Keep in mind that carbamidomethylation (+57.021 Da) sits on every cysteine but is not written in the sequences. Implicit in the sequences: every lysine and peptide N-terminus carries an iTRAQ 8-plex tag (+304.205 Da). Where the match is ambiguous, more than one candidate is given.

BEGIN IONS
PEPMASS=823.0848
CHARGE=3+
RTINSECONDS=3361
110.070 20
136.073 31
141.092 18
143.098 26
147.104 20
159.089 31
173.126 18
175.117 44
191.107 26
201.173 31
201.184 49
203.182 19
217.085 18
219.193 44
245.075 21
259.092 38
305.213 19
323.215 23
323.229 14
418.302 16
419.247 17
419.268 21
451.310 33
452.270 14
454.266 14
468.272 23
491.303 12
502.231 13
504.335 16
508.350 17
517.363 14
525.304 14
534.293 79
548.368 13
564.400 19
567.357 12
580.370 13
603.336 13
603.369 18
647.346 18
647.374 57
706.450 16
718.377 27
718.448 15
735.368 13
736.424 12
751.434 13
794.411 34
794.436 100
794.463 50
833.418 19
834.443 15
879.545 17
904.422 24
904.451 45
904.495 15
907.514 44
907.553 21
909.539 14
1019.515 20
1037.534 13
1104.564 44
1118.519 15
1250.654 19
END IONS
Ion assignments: b5 = 794.44 | b3 = 534.29 | b4 = 647.37 | y8 = 904.45 | y10 = 1104.56 | y1 = 175.12 | b6 = 907.51 | y6 = 718.38 | whole tag = 305.21 | b9 = 1250.65 | b2 = 419.25 | y5 = 603.34
Peptide candidates:
  GGDLFLVDEISLADDSVLER, probability 99%
Monoisotopic mass: 2466.2797 Da
Mass error: -19.1 ppm
Matched intensity: 32%

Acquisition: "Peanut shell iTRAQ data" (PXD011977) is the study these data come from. Sample: Arachis hypogaea. Conditions of this sample: run type: fraction series; material: shell; extract: high-pH reversed-phase peptide fraction; itraq channels: mixed treatment conditions. Digestion protease: trypsin. Data acquired on TripleTOF 5600.